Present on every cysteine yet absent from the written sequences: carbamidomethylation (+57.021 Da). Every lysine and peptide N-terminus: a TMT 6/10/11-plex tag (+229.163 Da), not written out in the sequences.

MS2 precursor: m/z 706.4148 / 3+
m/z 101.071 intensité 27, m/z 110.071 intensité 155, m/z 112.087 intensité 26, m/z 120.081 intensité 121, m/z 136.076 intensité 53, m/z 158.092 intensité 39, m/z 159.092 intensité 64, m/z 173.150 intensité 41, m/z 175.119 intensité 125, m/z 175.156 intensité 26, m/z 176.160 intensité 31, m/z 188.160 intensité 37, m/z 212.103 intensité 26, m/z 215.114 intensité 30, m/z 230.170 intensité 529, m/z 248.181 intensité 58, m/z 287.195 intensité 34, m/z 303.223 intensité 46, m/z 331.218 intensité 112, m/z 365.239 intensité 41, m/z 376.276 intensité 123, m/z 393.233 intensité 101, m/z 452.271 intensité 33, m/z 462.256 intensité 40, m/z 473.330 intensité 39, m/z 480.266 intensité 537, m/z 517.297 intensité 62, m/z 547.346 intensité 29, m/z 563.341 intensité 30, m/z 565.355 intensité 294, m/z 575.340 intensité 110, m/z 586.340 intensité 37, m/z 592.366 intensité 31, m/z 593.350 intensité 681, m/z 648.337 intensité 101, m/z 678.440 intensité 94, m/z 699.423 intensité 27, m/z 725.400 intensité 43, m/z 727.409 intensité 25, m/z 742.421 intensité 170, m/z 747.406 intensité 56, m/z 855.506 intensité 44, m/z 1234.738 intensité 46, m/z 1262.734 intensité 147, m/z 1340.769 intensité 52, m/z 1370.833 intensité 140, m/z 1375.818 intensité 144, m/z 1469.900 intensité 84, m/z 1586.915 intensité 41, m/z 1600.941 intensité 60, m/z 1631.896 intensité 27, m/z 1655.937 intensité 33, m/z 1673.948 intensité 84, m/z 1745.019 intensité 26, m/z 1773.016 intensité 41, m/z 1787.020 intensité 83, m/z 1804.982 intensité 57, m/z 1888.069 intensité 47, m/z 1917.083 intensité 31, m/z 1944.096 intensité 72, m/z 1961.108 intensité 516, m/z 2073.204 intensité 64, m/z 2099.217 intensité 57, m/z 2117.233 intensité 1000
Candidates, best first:
- TWMVGTKLPNSVLGR, firm
Error: -0.3 ppm
Matched intensity: 47%
Bond coverage: 10 of 14
Organism: Homo sapiens
Measured neutral mass: 2116.223 Da
Residues the ladder does not order: G5-K7, P9-N10, L13-G14
Explained peaks:
m/z 101.071 intensité 27 [?], m/z 110.071 intensité 155 [?], m/z 112.087 intensité 26 [immonium R-NH3], m/z 120.081 intensité 121 [?], m/z 136.076 intensité 53 [?], m/z 158.092 intensité 39 [y1-NH3], m/z 159.092 intensité 64 [immonium W], m/z 173.150 intensité 41 [?], m/z 175.119 intensité 125 [y1], m/z 175.156 intensité 26 [?], m/z 176.160 intensité 31 [?], m/z 188.160 intensité 37 [?], m/z 212.103 intensité 26 [?], m/z 215.114 intensité 30 [y2-NH3], m/z 230.170 intensité 529 [cleaved tag], m/z 248.181 intensité 58 [?], m/z 287.195 intensité 34 [?], m/z 303.223 intensité 46 [a1], m/z 331.218 intensité 112 [b1], m/z 365.239 intensité 41 [?], m/z 376.276 intensité 123 [?], m/z 393.233 intensité 101 [?], m/z 452.271 intensité 33 [?], m/z 462.256 intensité 40 [?], m/z 473.330 intensité 39 [?], m/z 480.266 intensité 537 [?], m/z 517.297 intensité 62 [b2], m/z 547.346 intensité 29 [?], m/z 563.341 intensité 30 [?], m/z 565.355 intensité 294 [?], m/z 575.340 intensité 110 [?], m/z 586.340 intensité 37 [?], m/z 592.366 intensité 31 [?], m/z 593.350 intensité 681 [?], m/z 648.337 intensité 101 [b3], m/z 678.440 intensité 94 [?], m/z 699.423 intensité 27 [?], m/z 725.400 intensité 43 [y7-NH3], m/z 727.409 intensité 25 [?], m/z 742.421 intensité 170 [y7], m/z 747.406 intensité 56 [b4], m/z 855.506 intensité 44 [y8], m/z 1234.738 intensité 46 [a7], m/z 1262.734 intensité 147 [b7], m/z 1340.769 intensité 52 [?], m/z 1370.833 intensité 140 [y11], m/z 1375.818 intensité 144 [b8], m/z 1469.900 intensité 84 [y12], m/z 1586.915 intensité 41 [b10], m/z 1600.941 intensité 60 [y13], m/z 1631.896 intensité 27 [?], m/z 1655.937 intensité 33 [b11-H2O], m/z 1673.948 intensité 84 [b11], m/z 1745.019 intensité 26 [a12], m/z 1773.016 intensité 41 [b12], m/z 1787.020 intensité 83 [y14], m/z 1804.982 intensité 57 [?], m/z 1888.069 intensité 47 [?], m/z 1917.083 intensité 31 [?], m/z 1944.096 intensité 72 [?], m/z 1961.108 intensité 516 [?], m/z 2073.204 intensité 64 [?], m/z 2099.217 intensité 57 [?], m/z 2117.233 intensité 1000 [precursor]

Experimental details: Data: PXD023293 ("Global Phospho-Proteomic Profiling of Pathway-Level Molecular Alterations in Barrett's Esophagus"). Sample: Homo sapiens. Conditions of this sample: material: esophageal biopsy; multiplexed: Barrett's esophagus, paired adjacent normal and non-Barrett's control biopsies. Digestion was done with trypsin. Acquisition instrument: Q Exactive HF-X. These are deconvoluted peaks, so an ion of higher charge, the precursor included, can appear at its 1+ m/z.